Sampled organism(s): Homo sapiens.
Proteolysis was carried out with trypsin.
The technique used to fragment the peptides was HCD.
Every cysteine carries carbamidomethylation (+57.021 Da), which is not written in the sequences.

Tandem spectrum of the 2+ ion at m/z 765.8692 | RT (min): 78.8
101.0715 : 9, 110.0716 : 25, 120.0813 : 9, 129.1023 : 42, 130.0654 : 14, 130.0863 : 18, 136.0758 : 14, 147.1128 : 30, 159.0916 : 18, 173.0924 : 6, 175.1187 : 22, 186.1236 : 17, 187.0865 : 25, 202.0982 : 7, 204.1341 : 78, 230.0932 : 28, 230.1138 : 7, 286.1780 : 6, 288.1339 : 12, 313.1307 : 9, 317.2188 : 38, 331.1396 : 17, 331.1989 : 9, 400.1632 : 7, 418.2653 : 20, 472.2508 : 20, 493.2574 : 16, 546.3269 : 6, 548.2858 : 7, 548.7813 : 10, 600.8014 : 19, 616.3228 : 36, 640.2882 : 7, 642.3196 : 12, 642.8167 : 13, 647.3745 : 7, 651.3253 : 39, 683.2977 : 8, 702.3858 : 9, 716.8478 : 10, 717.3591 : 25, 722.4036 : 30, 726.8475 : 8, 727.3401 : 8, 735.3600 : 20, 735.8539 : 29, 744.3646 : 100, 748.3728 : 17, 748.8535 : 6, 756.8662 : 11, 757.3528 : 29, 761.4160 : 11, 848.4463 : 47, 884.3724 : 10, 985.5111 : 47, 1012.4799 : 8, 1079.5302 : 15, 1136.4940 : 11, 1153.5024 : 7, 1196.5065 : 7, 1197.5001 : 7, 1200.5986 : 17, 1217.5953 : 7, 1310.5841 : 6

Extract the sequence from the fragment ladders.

The precursor is at m/z 765.8692, its charge is 2+, and its neutral mass is 1529.724 Da.

The y series goes from the C-terminus, and its starting value is water plus a proton (19.018):
y1 147.1128: +128.0950 = K
y2 204.1341: +57.0213 = G
y3 317.2188: +113.0847 = L/I
y4 418.2653: +101.0465 = T
y5 546.3269: +128.0616 = Q
y6 647.3745: +101.0476 = T
y7 761.4160: +114.0415 = N
y8 848.4463: +87.0303 = S
y9 985.5111: +137.0648 = H
y11 1200.5986: +215.0875 = possibly N + T, or Q + S
What remains between the final y ion and the whole peptide (MH+)? 330.13 = a gap, left open

We read the b series from the N-terminus, starting from a proton (1.007):
b 230.0932: +229.0859 = possibly D + N
b 331.1396: +101.0464 = T
b 683.2977: +352.1581 = a gap, left open
b 884.3724: +201.0747 = possibly N + S

Result: {229.0859}T{215.0875}HSNTQTLGK, incomplete where a mass is shown. Leu and Ile weigh the same, so both are written L.

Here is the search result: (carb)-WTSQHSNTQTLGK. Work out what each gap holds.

(carb)-W accounts for the 229.0859 gap (calc. 229.085).
SQ accounts for the 215.0875 gap (calc. 215.091).
The peptide's calculated mass is 1529.722 Da.

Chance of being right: 99%
Labelled peaks:
101.0715 imm. Q
110.0716 imm. H
129.1023 y1-H2O
130.0863 y1-NH3
147.1128 y1
159.0916 imm. W
186.1236 y2-H2O
202.0982 a1
204.1341 y2
230.0932 b1
230.1138 int. TQ
313.1307 b2-H2O
317.2188 y3
331.1396 b2
400.1632 b3-H2O
418.2653 y4
493.2574 y9 2+
546.3269 y5
548.2858 y10-H2O 2+
548.7813 y10-NH3 2+
600.8014 y11 2+
642.3196 y12-H2O 2+
642.8167 y12-NH3 2+
647.3745 y6
651.3253 y12 2+
683.2977 b5
756.8662 prec-H2O 2+
757.3528 prec-NH3 2+
761.4160 y7
848.4463 y8
884.3724 b7
985.5111 y9
1196.5065 b10-H2O
1197.5001 b10-NH3
1200.5986 y11
1310.5841 b11-NH3